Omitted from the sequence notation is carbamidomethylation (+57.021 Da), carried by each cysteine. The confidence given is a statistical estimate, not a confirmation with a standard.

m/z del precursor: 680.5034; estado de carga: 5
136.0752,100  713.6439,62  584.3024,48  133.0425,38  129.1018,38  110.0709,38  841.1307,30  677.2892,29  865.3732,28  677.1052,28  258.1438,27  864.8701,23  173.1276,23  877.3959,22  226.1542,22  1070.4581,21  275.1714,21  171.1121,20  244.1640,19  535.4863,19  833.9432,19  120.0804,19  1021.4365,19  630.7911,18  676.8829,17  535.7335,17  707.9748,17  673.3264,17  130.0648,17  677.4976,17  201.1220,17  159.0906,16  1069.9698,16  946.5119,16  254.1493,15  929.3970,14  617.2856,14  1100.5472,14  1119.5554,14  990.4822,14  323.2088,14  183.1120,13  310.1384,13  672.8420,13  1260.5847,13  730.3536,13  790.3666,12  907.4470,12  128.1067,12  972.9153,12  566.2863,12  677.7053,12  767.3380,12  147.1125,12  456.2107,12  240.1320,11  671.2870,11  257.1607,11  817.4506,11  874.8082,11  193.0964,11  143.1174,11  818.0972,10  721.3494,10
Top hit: LGYTTGHIWACPPSEGDDYIFHCHPPDQK
ID confidence: 0.90
Mods: only the fixed ones | Molecular formula: C152H212N40O46S2 | Calculated mass: 3397.4921 Da | Precursor mass error: -3.4 ppm | Share of listed intensity explained: 55% | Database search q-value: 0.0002 | From protein: Histone acetyltransferase p300 (EP300, Q09472) | Taxon: Homo sapiens | Neutral mass: 3397.481 Da | Residues whose order the peaks leave open: L1-G2, Y3-H7, I8-A10, G16-C23, P25-D27
Assignments: 147.1125 is y1 +K | 275.1714 is y2 +Q | 584.3024 is y5 +PPD | 721.3494 is y6 +H | 864.8701 is y14²⁺ | 929.3970 is y15²⁺ +E | 972.9153 is y16²⁺ +S | 1021.4365 is y17²⁺ +P | 1069.9698 is y18²⁺ +P | 713.6439 is y18³⁺ | 171.1121 is b2 +LG | 730.3536 is b7 | 1100.5472 is b10 +IWA | 1260.5847 is b11 +C | 630.7911 is b11²⁺ | 129.1018 is y1-H2O | 257.1607 is y2-H2O | 258.1438 is y2-NH3 | 566.2863 is y5-H2O | 143.1174 is a2 | 677.1052 is prec-NH3⁵⁺ | 310.1384 is int(PPD) | 110.0709 is immonium H | 120.0804 is immonium F | 133.0425 is immonium C(cam) | 136.0752 is immonium Y | 159.0906 is immonium W | 865.3732 is y14²⁺ isotope

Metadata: The biological source of the sample is Homo sapiens. Structural study of the recombinant 13-subunit human PBAF chromatin remodeling complex bound to an in vitro acetylated nucleosome in the ADP-BeF3 state. Cross-linking mass spectrometry of the PBAF-nucleosome complex supported cryo-EM model building; the three runs are repeat injections of one cross-linked sample. Sample conditions: strain: Expi293F; material: purified recombinant PBAF complex bound to acetylated nucleosome; treatment: DSS cross-linking with ADP-BeF3. Digestion: trypsin. Mass spectrometer Q Exactive, fragmentation HCD.